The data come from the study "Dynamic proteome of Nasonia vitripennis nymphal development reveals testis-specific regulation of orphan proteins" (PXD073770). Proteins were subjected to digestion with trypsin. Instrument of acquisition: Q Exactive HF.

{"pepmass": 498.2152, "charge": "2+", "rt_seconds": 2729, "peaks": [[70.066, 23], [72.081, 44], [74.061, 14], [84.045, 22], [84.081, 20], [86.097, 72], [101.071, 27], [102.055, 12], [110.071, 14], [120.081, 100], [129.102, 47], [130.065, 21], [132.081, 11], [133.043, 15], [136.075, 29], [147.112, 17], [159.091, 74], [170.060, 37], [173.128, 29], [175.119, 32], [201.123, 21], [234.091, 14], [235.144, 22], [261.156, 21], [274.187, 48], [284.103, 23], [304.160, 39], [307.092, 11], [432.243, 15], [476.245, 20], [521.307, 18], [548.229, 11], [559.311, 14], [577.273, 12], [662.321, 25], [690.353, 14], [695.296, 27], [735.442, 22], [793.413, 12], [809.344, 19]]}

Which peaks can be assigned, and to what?
- imm E-18, 84.045
- imm E, 102.055
- imm F, 120.081
- imm W, 159.091
- y1, 175.119
- b2-17, 284.103
- y2, 304.160
- y4, 548.229
- y5, 695.296
- y6, 809.344

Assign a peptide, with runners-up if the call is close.
WNFEDER
Posterior probability: 99%

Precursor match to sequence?
The mass error is +1.4 ppm, as the calculated m/z is 498.2145.